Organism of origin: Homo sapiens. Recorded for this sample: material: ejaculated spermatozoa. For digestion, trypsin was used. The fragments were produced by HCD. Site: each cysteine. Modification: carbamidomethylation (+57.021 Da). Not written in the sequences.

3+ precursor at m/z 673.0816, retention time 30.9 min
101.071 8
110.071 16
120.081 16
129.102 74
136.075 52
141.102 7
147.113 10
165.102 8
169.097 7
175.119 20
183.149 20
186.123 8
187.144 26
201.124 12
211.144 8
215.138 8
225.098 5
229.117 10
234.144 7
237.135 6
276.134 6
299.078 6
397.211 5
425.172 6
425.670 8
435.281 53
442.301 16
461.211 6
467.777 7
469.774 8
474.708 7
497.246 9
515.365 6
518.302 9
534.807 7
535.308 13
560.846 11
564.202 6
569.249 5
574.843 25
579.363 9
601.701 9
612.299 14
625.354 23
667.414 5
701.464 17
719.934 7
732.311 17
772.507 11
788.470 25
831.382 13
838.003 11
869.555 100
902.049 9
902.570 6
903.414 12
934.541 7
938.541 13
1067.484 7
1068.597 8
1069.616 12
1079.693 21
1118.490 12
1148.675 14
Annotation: 869.555 = y8+ | 435.281 = y8++ | 187.144 = a2+ | 574.843 = b11++ | 788.470 = y15++ | 1079.693 = y10+ | 183.149 = int PI-CO | 175.119 = y1+ | 701.464 = y6+ | 442.301 = b4+ | 110.071 = imm(H) | 1148.675 = b11+ | 938.541 = b9+ | 838.003 = y16++ | 772.507 = y7+ | 518.302 = b10++ | 579.363 = b5+ | 601.701 = y17+++ | 902.049 = y17++ | 215.138 = b2+ | 469.774 = b9++ | 211.144 = int PI | 186.123 = int GK | 169.097 = int PA | 141.102 = int PA-CO | 719.934 = y14++ | 515.365 = y4+ | 237.135 = int VH | 225.098 = int HS | 397.211 = b8-NH3++
Best hit: TLKVHSSGKPIPASVVLKR
Confidence: 99%
Could also be: none found
Modifications: none | Chemical formula: C91H161N27O24 | Theoretical neutral mass: 2016.2208 Da | Error: +1.1 ppm | Intensity explained: 54% | Bonds covered: 11 of 18 | From protein: A-kinase anchor protein 4 (AKAP4, Q5JQC9) | Protein positions: 351-369 | Taxon: Homo sapiens | Observed mass: 2016.223 Da | Order not shown by the fragments: T1-L2, S6-K9, S14-V15, V16-K18